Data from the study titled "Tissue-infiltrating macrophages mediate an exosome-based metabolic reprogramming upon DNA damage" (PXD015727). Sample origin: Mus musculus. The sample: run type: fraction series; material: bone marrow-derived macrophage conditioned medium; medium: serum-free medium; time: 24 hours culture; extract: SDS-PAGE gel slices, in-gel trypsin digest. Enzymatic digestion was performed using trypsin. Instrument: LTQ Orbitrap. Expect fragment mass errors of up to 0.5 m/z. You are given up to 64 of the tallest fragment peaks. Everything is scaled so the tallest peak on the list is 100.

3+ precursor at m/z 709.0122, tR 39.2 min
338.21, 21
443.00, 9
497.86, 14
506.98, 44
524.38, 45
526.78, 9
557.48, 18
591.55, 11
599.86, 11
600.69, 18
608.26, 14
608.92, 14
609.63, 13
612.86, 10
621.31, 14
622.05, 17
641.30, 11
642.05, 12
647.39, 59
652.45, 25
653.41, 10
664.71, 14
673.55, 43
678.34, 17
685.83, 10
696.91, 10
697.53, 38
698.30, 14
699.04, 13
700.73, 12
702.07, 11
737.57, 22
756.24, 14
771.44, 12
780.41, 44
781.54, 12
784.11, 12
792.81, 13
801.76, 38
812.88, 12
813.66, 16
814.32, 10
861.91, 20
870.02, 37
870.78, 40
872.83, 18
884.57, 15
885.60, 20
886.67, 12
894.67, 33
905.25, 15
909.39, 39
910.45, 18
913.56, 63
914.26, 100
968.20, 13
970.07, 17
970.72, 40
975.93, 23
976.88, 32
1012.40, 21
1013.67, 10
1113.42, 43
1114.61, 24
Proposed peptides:
  ADLSNNRLQGFEQQWYR [0.99]
Modified residues: none; Formula: C93H137N29O29; Precursor mass error: +0.5 ppm; Protein: Beta-glucuronidase (Gusb, P12265); Residues: 49-65; Taxon: Mus musculus; Measured neutral mass: 2124.015 Da; Order not shown by the fragments: A1-D2, G10-F11
Labelled peaks:
338.21 → y_2 +YR
524.38 → y_3 +W
652.45 → y_4 +Q
780.41 → y_5 +Q
909.39 → y_6 +E
1113.42 → y_8 +GF
557.48 → y_8++
621.31 → y_9++ +Q
756.24 → y_11++ +RL
812.88 → y_12++ +N
870.02 → y_13++ +N
913.56 → y_14++ +S
970.07 → y_15++ +L
647.39 → y_15+++
771.44 → b_7
884.57 → b_8 +L
443.00 → b_8++
1012.40 → b_9 +Q
506.98 → b_9++
608.92 → b_11++ +GF
673.55 → b_12++ +E
737.57 → b_13++ +Q
801.76 → b_14++ +Q
894.67 → b_15++ +W
975.93 → b_16++ +Y
885.60 → b_15-H2O++
653.41 → y_4 13C
781.54 → y_5 13C
910.45 → y_6 13C
1114.61 → y_8 13C